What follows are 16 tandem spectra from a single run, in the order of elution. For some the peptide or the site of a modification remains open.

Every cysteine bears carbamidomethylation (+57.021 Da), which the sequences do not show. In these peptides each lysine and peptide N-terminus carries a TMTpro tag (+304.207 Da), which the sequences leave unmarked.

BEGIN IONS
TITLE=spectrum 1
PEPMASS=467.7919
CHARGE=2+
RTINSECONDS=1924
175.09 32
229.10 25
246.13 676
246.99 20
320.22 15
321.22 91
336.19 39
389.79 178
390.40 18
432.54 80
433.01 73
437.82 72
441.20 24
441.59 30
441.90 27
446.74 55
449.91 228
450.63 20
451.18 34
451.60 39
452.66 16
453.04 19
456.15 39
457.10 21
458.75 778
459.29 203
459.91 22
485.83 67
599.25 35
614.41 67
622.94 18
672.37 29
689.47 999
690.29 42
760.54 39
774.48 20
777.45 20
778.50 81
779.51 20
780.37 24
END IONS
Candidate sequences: no peptide assigned
Measured neutral mass: 933.569 Da

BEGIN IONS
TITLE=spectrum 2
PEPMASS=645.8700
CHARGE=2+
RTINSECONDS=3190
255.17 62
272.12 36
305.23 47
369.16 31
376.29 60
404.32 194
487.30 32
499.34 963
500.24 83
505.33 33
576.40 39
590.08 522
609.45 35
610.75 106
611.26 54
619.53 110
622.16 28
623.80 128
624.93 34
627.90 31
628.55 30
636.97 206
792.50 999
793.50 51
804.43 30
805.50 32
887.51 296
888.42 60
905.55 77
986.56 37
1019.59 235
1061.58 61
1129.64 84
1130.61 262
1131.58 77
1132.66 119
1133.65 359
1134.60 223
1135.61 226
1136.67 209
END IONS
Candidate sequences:
  VTATDLNPR | 0.99
Mass error: -0.7 ppm
Intensity explained: 55%
Measured neutral mass: 1289.725 Da
Assigned peaks: 792.50 [b5+] | 499.34 [y4+] | 887.51 [y8+] | 1019.59 [b7+] | 636.97 [parent-H2O++] | 404.32 [b1+] | 500.24 [y4+ isotope] | 905.55 [b6+] | 255.17 [y2-NH3+] | 888.42 [y8+ isotope] | 376.29 [a1+] | 793.50 [b5+ isotope] | 576.40 [b3+] | 272.12 [y2+] | 505.33 [b2+] | 487.30 [b2-H2O+] | 369.16 [y3-NH3+]

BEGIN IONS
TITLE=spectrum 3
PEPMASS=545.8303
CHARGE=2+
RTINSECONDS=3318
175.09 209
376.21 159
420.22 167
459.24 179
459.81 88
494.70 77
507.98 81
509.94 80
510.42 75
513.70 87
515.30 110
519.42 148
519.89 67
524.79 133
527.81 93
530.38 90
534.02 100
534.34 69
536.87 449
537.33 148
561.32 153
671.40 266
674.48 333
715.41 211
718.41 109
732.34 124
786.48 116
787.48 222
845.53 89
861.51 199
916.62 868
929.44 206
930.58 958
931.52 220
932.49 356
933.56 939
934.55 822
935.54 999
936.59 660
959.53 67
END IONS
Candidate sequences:
  AGQLLER | 0.95
Mass error: -0.6 ppm
Intensity explained: 26%
Measured neutral mass: 1089.646 Da
Assigned peaks: 916.62 [b6+] | 536.87 [parent-H2O++] | 674.48 [b4+] | 787.48 [b5+] | 715.41 [y6+] | 175.09 [y1+] | 376.21 [b1+] | 561.32 [b3+] | 530.38 [y4+]

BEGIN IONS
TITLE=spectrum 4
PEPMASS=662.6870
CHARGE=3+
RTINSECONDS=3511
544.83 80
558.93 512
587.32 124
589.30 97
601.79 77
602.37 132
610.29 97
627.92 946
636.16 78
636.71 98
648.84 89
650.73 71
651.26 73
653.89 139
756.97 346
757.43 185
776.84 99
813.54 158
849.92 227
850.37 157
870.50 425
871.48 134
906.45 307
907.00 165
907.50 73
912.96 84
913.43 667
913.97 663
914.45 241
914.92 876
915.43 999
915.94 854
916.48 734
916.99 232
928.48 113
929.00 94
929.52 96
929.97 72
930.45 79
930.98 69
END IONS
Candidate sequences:
  ERPGGVSEGPGGQWLR | 0.99
Mass error: -0.6 ppm
Intensity explained: 24%
Measured neutral mass: 1985.039 Da
Assigned peaks: 558.93 [b8++] | 870.50 [y8+] | 756.97 [b13++] | 906.45 [b15++] | 849.92 [b14++] | 813.54 [y7+] | 871.48 [y8+ isotope] | 602.37 [y4+] | 587.32 [b9++] | 776.84 [y15++] | 636.16 [b10++] | 650.73 [y13++]

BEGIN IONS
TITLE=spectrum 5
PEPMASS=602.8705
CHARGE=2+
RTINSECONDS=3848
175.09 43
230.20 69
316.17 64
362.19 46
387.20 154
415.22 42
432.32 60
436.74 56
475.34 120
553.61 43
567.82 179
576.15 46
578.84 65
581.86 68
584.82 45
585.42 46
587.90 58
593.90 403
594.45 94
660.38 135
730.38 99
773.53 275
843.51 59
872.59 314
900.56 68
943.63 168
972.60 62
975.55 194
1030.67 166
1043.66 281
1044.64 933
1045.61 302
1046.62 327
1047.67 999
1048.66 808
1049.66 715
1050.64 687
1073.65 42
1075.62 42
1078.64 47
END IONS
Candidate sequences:
  GLQGLVASR | 0.99
Mass error: +0.4 ppm
Intensity explained: 24%
Measured neutral mass: 1203.726 Da
Assigned peaks: 593.90 [parent-H2O++] | 872.59 [b6+] | 773.53 [b5+] | 943.63 [b7+] | 1030.67 [b8+] | 660.38 [b4+] | 475.34 [b2+] | 730.38 [y7+] | 316.17 [y3-NH3+] | 432.32 [y4+] | 843.51 [y8+] | 362.19 [b1+] | 175.09 [y1+] | 415.22 [y4-NH3+]

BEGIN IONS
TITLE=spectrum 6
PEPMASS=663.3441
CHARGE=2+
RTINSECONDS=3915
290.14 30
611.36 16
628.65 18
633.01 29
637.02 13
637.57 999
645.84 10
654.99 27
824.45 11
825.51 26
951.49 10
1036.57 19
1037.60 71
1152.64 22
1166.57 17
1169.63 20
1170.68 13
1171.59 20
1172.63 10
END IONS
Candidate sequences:
  AYWVPDDR | 0.50
Measured neutral mass: 1324.674 Da
Assigned peaks: 290.14 [y2+] | 1036.57 [b6+] | 824.45 [b4+]

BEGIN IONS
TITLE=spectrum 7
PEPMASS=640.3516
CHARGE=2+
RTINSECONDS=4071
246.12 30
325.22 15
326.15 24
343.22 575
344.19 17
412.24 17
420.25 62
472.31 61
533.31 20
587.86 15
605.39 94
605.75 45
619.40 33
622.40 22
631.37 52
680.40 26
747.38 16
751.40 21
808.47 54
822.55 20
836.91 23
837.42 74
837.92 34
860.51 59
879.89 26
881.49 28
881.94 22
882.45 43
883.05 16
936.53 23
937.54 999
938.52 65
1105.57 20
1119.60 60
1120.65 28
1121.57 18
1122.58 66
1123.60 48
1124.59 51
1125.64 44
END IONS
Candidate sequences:
  DLFAADPAR | 0.99
Mass error: -0.5 ppm
Intensity explained: 68%
Measured neutral mass: 1278.689 Da
Assigned peaks: 937.54 [b6+] | 343.22 [y3+] | 938.52 [b6+ isotope] | 420.25 [b1+] | 860.51 [y8+] | 631.37 [parent-H2O++] | 246.12 [y2+] | 680.40 [b3+] | 326.15 [y3-NH3+] | 751.40 [b4+] | 822.55 [b5+] | 533.31 [b2+] | 1105.57 [b8+] | 747.38 [y7+] | 325.22 [y3-H2O+]

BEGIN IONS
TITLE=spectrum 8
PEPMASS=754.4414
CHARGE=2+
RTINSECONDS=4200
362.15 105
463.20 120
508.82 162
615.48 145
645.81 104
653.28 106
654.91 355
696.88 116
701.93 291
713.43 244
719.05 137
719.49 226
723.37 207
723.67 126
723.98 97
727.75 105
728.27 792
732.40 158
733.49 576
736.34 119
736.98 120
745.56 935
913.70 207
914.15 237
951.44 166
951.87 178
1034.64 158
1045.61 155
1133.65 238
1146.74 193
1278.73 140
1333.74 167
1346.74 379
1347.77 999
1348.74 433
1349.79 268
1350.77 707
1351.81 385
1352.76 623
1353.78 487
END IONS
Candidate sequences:
  GTSGNLSLVLSR | 0.90
Mass error: -0.5 ppm
Intensity explained: 18%
Measured neutral mass: 1506.868 Da
Assigned peaks: 745.56 [parent-H2O++] | 1133.65 [b9+] | 1146.74 [y11+] | 1333.74 [b11+] | 1034.64 [b8+] | 1045.61 [y10+] | 463.20 [b2+] | 362.15 [b1+]

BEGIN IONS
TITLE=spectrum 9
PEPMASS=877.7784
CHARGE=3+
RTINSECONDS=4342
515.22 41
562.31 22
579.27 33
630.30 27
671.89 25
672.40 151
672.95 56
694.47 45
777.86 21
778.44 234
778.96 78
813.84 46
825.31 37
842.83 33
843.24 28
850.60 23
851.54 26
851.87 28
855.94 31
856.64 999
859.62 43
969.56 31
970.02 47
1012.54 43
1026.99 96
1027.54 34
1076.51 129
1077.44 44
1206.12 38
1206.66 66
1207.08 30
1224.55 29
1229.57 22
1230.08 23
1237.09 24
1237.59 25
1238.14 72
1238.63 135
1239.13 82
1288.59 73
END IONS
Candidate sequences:
  QEFAMKPDAPVDDAWM(ox)R | 0.90
Mass error: +0.6 ppm
Intensity explained: 24%
Measured neutral mass: 2630.313 Da
Assigned peaks: 778.44 [b8++] | 672.40 [b6++] | 1076.51 [y9+] | 1288.59 [y11+] | 694.47 [y5+] | 1077.44 [y9+ isotope] | 579.27 [y4+] | 969.56 [b12++]

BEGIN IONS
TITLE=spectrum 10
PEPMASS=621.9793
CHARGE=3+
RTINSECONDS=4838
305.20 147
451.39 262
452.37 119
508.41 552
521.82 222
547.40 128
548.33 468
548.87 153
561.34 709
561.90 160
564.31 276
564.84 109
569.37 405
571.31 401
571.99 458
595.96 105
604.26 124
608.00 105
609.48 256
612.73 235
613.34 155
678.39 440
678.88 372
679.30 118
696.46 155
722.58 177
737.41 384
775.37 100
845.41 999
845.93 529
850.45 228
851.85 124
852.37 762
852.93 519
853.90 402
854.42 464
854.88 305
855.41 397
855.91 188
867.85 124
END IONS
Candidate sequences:
  TMAELFEEYRDR | 0.99
Mass error: +0.2 ppm
Intensity explained: 15%
Measured neutral mass: 1862.916 Da
Assigned peaks: 845.41 [b11++] | 737.41 [b4+] | 609.48 [y4+] | 850.45 [b5+]

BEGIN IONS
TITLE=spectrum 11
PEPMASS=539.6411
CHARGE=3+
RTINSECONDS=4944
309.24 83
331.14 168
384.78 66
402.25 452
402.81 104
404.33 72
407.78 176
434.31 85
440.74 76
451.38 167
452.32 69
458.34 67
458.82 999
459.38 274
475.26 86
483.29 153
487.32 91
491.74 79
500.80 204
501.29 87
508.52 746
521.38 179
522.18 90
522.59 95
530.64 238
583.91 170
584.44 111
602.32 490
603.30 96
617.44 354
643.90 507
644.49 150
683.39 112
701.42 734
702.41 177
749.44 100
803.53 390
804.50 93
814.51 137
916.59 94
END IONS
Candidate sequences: no reliable match
Measured neutral mass: 1615.901 Da

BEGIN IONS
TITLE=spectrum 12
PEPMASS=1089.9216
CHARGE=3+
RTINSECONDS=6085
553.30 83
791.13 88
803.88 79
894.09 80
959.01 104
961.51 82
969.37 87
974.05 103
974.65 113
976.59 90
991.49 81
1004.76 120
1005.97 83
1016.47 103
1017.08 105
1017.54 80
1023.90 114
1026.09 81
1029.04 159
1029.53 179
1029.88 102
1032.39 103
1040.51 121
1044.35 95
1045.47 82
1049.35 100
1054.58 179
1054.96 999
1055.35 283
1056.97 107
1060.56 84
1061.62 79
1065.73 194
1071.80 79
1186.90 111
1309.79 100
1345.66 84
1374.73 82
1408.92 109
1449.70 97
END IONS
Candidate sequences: unknown
Measured neutral mass: 3266.743 Da

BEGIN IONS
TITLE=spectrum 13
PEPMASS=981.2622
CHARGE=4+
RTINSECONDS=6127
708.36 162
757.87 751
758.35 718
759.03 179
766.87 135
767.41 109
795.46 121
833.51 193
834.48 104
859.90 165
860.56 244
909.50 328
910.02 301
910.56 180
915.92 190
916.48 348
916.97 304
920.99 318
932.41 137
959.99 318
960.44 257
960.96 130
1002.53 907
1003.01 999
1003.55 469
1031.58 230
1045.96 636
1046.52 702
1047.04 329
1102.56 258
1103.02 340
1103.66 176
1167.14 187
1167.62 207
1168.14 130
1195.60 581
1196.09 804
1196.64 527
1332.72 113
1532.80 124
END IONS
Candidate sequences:
  VDGASVVVDGETVGEISGEGLCVLVGVTHDDTK | 0.90
Mass error: +0.6 ppm
Intensity explained: 40%
Measured neutral mass: 3921.020 Da
Assigned peaks: 1003.01 [y16++] | 1196.09 [y20++] | 1046.52 [y17++] | 916.48 [b16++] | 1103.02 [y18++] | 909.50 [y14++] | 959.99 [b17++] | 1031.58 [b8+] | 833.51 [b6+] | 1167.14 [y19++] | 859.90 [b15++] | 932.41 [b7+] | 766.87 [b13++] | 1532.80 [b13+] | 795.46 [b14++] | 1332.72 [b11+] | 834.48 [b6+ isotope]

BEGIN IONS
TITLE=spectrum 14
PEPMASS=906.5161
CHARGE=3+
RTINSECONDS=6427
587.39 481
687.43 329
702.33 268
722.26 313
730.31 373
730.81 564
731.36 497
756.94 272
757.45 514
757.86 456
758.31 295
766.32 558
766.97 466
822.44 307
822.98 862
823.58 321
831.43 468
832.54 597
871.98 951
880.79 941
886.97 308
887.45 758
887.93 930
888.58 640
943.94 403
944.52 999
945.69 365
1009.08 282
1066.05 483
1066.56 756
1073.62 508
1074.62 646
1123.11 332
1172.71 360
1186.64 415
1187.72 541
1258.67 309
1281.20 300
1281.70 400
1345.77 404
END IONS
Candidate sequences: unassigned
Measured neutral mass: 2716.526 Da

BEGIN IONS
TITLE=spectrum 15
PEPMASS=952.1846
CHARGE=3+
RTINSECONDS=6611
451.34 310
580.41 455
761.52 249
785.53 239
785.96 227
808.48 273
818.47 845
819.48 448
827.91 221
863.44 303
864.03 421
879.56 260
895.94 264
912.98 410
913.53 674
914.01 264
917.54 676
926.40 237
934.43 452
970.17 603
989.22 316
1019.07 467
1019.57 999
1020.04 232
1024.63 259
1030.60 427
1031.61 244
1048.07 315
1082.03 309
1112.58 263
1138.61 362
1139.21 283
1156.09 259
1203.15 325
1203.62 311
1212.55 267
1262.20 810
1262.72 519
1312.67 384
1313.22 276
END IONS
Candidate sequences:
  GPHDLIAFANAGADAVLVGESLVTGR | 0.90
Mass error: +0.4 ppm
Intensity explained: 35%
Measured neutral mass: 2853.532 Da
Assigned peaks: 818.47 [y8+] | 917.54 [y9+] | 1019.07 [b18++] | 819.48 [y8+ isotope] | 1030.60 [y10+] | 912.98 [b16++] | 1312.67 [b24++] | 863.44 [b15++] | 1212.55 [b22++] | 1112.58 [b20++ or y11-NH3+] | 1156.09 [b21++] | 761.52 [y7+] | 1031.61 [y10+ isotope] | 827.91 [b14++]

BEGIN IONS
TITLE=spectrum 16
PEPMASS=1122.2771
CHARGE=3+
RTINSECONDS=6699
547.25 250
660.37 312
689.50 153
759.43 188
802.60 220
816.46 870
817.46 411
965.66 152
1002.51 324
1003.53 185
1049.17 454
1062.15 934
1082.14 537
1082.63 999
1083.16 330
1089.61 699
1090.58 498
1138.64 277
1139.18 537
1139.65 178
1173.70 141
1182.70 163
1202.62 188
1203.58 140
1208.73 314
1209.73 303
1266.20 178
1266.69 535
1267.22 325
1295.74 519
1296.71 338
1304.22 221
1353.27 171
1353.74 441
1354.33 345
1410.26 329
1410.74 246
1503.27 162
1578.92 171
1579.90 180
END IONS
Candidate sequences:
  TLAVIYDQSPSVLTEQLISWGVLDADAR | 0.90
Mass error: +6.2 ppm
Intensity explained: 58%
Measured neutral mass: 3363.809 Da
Assigned peaks: 816.46 [y8+] | 1089.61 [y10+] | 1082.14 [b17++] | 1295.74 [b9+] | 1090.58 [y10+ isotope] | 817.46 [y8+ isotope] | 1296.71 [b9+ isotope] | 1410.26 [b23++] | 1002.51 [y9+] | 1208.73 [b8+] | 660.37 [y6+] | 1209.73 [b8+ isotope] | 1138.64 [b18++] | 547.25 [y5+] | 802.60 [b5+] | 1202.62 [y11+] | 759.43 [y7+] | 1003.53 [y9+ isotope] | 1579.90 [b12+ isotope] | 1266.20 [b20-H2O++] | 1353.27 [b22++] | 1578.92 [b12+] | 1503.27 [b25++] | 689.50 [b4+] | 965.66 [b6+] | 1203.58 [y11+ isotope]

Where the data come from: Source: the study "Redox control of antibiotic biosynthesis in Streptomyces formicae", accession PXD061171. The sample under study is from Streptomyces formicae. Enzyme used for proteolysis: trypsin. Acquisition: CID on Orbitrap Eclipse. Fragment masses are of low resolution, good to about 0.5 m/z.